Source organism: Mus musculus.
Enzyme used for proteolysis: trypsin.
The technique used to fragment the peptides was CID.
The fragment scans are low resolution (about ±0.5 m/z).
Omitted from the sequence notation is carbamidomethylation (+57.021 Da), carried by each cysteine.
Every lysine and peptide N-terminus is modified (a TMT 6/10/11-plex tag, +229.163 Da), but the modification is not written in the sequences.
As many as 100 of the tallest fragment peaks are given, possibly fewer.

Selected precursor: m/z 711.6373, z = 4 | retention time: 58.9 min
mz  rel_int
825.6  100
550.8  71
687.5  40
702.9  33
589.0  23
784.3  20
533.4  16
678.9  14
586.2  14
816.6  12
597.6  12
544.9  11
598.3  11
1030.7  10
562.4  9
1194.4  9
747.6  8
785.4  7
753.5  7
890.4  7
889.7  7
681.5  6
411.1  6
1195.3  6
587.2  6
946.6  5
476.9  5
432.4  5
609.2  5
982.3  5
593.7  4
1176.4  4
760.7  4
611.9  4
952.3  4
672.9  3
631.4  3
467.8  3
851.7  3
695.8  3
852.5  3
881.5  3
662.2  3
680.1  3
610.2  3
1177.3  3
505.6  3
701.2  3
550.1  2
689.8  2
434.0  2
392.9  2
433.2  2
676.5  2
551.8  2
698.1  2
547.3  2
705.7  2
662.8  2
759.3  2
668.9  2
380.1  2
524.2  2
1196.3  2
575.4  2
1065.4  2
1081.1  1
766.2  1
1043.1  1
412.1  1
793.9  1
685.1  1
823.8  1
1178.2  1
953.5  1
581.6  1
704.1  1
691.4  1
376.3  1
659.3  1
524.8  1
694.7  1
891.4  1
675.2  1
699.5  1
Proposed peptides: {"ENIPTPALEPQTTVIHNPDGNK": "99%"}
Elemental formula: C119[13C]8H205N31[15N]2O40
Calculated mass: 2842.5231 Da
Bond coverage: 7 of 21
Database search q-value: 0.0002
Protein match: Isoform 4 of Calcium/calmodulin-dependent protein kinase type II subunit delta (Camk2d, Q6PHZ2-5)
Position in protein: 341-362
Order not shown by the fragments: E1-I3, P4-T5, P6-A7, P10-V14, I15-D19, G20-K22
Marked peaks: b8++ = 533.4; y13-H2O+++ or y13-NH3+++ = 544.9; y3 = 547.3; y13+++ = 550.8; y8++ = 562.4; b3 = 586.2; b3 13C = 587.2; b9++ = 597.6; y17+++ = 687.5; y19-H2O+++ or y19-NH3+++ = 747.6; b5 = 784.3; b5 13C = 785.4; y13-H2O++ or y13-NH3++ = 816.6; y13++ = 825.6; b7 = 952.3; b7 13C = 953.5; y17++ = 1030.7; b9 = 1194.4; b9 13C = 1195.3